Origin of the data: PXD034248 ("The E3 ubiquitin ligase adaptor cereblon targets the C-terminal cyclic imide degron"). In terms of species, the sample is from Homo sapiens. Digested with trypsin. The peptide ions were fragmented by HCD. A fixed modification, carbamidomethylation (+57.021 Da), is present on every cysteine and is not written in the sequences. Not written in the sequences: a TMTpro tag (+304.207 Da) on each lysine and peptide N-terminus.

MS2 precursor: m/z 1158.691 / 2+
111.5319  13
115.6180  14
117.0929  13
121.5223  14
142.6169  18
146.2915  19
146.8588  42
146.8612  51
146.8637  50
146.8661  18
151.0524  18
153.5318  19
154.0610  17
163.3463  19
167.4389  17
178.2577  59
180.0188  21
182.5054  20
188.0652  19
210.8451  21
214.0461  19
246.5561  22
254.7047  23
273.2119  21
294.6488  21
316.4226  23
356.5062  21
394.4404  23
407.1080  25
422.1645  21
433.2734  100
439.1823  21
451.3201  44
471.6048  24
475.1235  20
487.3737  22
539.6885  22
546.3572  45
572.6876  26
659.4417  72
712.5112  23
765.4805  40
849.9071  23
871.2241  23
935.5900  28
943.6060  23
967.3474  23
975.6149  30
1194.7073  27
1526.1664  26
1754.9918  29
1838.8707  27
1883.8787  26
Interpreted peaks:
433.2734: b1
451.3201: y1
546.3572: b2
659.4417: b3
765.4805: y4
935.5900: b5
975.6149: y6
1194.7073: b8
Best candidate: QILLYSATFPLSVQK
Conf.: very high, 99%
Mods: only the fixed ones
Molecular formula: C97[13C]14H180N20[15N]4O28
Backbone bonds with an ion: 8 of 14
Organism: Homo sapiens
Observed mass: 2315.367 Da
Stretches of unproven order: L4-Y5, S6-T8, P10-L11, S12-Q14